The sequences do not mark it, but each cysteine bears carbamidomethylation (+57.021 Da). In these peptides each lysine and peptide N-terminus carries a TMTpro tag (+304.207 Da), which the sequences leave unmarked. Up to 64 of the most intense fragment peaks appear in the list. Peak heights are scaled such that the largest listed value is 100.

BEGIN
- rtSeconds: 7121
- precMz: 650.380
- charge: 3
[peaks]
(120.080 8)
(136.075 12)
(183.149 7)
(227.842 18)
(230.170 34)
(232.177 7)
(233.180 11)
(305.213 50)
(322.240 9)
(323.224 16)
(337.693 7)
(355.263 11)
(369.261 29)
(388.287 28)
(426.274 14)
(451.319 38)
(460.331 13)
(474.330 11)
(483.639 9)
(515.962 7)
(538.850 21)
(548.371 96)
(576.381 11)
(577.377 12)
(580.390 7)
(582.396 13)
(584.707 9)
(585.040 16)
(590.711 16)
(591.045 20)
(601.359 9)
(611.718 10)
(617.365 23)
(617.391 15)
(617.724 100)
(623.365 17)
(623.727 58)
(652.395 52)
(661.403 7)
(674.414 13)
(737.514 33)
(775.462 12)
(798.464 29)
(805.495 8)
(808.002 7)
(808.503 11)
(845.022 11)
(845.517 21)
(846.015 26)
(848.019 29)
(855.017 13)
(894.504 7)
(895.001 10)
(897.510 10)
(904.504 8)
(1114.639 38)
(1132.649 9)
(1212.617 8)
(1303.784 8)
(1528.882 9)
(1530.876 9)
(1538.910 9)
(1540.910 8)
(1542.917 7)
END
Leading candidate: KPIETGS(ph)PK
Confidence: 99%
Mods: phosphorylation on S7
Formula: C66[13C]21H149N14[15N]6O26P
Calculated mass: 1948.1216 Da
Intensity explained: 44%
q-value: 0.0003
Protein's organism: Homo sapiens
Residues whose order the peaks leave open: P2-I3, T5-S7
Annotation: 305.213: intact tag; 369.261: b(1)++; 451.319: y(1); 474.330: b(3)++; 538.850: b(4)++; 548.371: y(2); 617.391: y(3)-H3PO4; 617.724: prec-H3PO4+++; 652.395: b(7)-H3PO4++; 674.414: y(4)-H3PO4; 737.514: b(1); 775.462: y(5)-H3PO4; 904.504: y(6)-H3PO4; 1114.639: y(8)-H3PO4; 1212.617: y(8); 1303.784: b(7)-H3PO4

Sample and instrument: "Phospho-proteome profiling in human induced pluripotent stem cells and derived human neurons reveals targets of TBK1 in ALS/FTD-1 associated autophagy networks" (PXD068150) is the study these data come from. organism=Homo sapiens. The sample: method: TMTpro 18-plex, Orbitrap HCD MS2. Proteolysis: trypsin. Fragmented using HCD.